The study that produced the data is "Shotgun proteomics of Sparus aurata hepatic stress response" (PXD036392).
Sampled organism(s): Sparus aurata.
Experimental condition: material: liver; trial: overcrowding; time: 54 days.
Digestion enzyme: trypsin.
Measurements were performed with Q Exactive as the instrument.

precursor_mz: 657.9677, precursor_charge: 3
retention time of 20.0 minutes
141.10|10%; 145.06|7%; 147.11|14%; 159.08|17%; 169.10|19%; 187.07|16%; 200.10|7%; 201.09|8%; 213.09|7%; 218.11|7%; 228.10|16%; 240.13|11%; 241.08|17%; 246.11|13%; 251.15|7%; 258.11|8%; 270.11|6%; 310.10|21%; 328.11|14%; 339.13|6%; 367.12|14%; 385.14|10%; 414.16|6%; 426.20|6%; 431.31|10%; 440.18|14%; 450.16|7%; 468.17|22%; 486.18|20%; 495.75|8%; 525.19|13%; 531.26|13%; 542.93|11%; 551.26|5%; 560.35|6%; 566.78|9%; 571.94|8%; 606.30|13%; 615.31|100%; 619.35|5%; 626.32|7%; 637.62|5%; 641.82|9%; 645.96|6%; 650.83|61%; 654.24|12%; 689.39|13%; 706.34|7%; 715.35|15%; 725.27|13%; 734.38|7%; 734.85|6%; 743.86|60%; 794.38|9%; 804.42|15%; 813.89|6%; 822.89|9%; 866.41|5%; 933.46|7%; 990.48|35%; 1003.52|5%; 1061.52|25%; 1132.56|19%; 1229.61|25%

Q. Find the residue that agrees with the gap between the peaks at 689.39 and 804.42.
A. The separation is 115.03, consistent with aspartate (D) at residue mass 115.03.

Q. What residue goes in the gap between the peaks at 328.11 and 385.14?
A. Gap 57.03: glycine (G), residue mass 57.02.

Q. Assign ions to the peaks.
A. 147.11 [y1 +K], 431.31 [y3 +RK], 560.35 [y4 +E], 689.39 [y5 +E], 804.42 [y6 +D], 933.46 [y7 +E], 990.48 [y8 +G], 495.75 [y8 2+], 1061.52 [y9 +A], 531.26 [y9 2+], 1132.56 [y10 +A], 566.78 [y10 2+], 1229.61 [y11 +P], 615.31 [y11 2+], 650.83 [y12 2+ +A], 715.35 [y13 2+ +E], 743.86 [y14 2+ +G], 794.38 [y15 2+ +T], 822.89 [y16 2+ +G], 866.41 [y17 2+ +S], 241.08 [b2 +[Gln->pyro-Glu]-QE], 328.11 [b3 +S], 385.14 [b4 +G], 486.18 [b5 +T], 606.30 [y11-H2O 2+], 641.82 [y12-H2O 2+], 706.34 [y13-H2O 2+], 734.85 [y14-H2O 2+], 813.89 [y16-H2O 2+], 310.10 [b3-H2O], 367.12 [b4-H2O], 468.17 [b5-H2O], 525.19 [b6-H2O], 654.24 [b7-H2O], 725.27 [b8-H2O], 213.09 [a2], 141.10 [internal-AP-CO], 145.06 [internal-SG], 159.08 [internal-GT], 169.10 [internal-AP], 187.07 [internal-GE], 200.10 [internal-AAG], 201.09 [internal-EA], 228.10 [internal-SGT-H2O], 240.13 [internal-APA], 246.11 [internal-SGT], 258.11 [internal-GEA], 426.20 [internal-PAAGE]

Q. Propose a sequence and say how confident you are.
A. [Gln->pyro-Glu]-QESGTGEAPAAGEDEERKK
Posterior probability: 99%
Other contenders: n/a